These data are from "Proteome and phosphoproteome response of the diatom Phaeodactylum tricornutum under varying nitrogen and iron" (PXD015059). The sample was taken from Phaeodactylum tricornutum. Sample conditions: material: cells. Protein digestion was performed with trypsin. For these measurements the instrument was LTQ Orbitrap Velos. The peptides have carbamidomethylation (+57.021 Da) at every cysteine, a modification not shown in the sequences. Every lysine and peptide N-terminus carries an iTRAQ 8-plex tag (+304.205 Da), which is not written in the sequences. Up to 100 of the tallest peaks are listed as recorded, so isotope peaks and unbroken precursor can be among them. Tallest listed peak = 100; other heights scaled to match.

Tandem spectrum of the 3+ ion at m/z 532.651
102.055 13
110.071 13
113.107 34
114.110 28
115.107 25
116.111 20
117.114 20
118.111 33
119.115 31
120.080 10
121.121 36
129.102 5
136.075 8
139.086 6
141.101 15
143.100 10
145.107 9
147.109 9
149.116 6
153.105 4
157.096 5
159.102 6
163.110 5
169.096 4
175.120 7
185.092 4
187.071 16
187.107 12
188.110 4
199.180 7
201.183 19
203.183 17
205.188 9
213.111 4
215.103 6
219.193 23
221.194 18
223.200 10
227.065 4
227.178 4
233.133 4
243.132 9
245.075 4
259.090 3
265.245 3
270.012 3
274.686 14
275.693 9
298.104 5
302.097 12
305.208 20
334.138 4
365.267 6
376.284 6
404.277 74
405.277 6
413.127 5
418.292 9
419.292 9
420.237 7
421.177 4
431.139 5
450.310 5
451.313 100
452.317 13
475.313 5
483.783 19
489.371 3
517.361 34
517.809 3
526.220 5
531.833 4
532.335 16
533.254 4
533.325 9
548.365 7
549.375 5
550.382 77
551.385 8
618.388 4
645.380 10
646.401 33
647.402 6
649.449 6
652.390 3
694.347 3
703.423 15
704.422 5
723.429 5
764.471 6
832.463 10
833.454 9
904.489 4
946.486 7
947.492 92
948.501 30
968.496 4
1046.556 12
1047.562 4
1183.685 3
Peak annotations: 451.313 (y1 +K); 550.382 (y2 +V); 275.693 (y2^2); 649.449 (y3 +V); 764.471 (y4 +D); 404.277 (b1 +V); 517.361 (b2 +L); 646.401 (b3 +E); 703.423 (b4 +G); 832.463 (b5 +E); 947.492 (b6 +D); 1046.556 (b7 +V); 376.284 (a1); 187.071 (int(EG)); 227.065 (int(ED-18)); 243.132 (int(LE)); 245.075 (int(ED)); 302.097 (int(GED)); 431.139 (int(EGED)); 102.055 (E immonium); 305.208 (tag ion); 113.107 (tag reporter); 114.110 (tag reporter); 115.107 (tag reporter); 116.111 (tag reporter); 117.114 (tag reporter); 118.111 (tag reporter); 119.115 (tag reporter); 121.121 (tag reporter); 405.277 (b1 M+1); 452.317 (y1 M+1); 551.385 (y2 M+1); 647.402 (b3 M+1); 704.422 (b4 M+1); 948.501 (b6 M+1); 1047.562 (b7 M+1)
Candidates, best first:
- VLEGEDVVK (confidence 99%)
Mods: only the fixed ones
Formula: C57[13C]14H122N16[15N]2O22
Monoisotopic mass: 1594.9391 Da
Matched intensity: 64%
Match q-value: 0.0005
From protein: Peptidylprolyl isomerase (PTTT1_LOCUS45590, A0A8J9X7X5)
Protein positions: 1-9
Species: Phaeodactylum tricornutum
Precursor neutral mass: 1594.931 Da